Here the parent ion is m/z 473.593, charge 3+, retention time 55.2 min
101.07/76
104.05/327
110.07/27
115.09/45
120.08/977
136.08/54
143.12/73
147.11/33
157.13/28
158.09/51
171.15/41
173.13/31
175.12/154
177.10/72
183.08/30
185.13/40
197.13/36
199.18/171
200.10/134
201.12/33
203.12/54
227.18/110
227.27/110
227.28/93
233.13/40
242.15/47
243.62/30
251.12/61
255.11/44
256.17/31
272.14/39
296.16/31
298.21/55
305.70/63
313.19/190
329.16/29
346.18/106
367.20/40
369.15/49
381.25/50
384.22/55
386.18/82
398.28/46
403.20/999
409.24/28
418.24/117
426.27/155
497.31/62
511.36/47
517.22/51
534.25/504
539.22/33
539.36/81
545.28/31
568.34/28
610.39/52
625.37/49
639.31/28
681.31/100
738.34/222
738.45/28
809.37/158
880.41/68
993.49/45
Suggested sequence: ILAQLAAGFMGGNR - leaning; alternatively ILAQIAAGFMGGNR - doubtful
I/L variants: identical fragment masses.
Peak identities, taking the likeliest candidate:
imm. Q	101.07
imm. M	104.05
imm. F	120.08
internal-LA-28	157.13
y1-17	158.09
y1	175.12
internal-LA	185.13
a2	199.18
internal-AQ	200.10
b2	227.18
internal-QL	242.15
internal-LAA	256.17
y2-17	272.14
b3	298.21
internal-LAQ	313.19
y3-17	329.16
y3	346.18
internal-AQLA	384.22
y4-17	386.18
a4	398.28
y4	403.20
b4-17	409.24
b4	426.27
a5	511.36
y5-17	517.22
y5	534.25
b5	539.36
b6	610.39
y6	681.31
y7	738.34
b8	738.45
y8	809.37
y9	880.41
y10	993.49

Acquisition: Enzyme: trypsin. Fragmentation by HCD.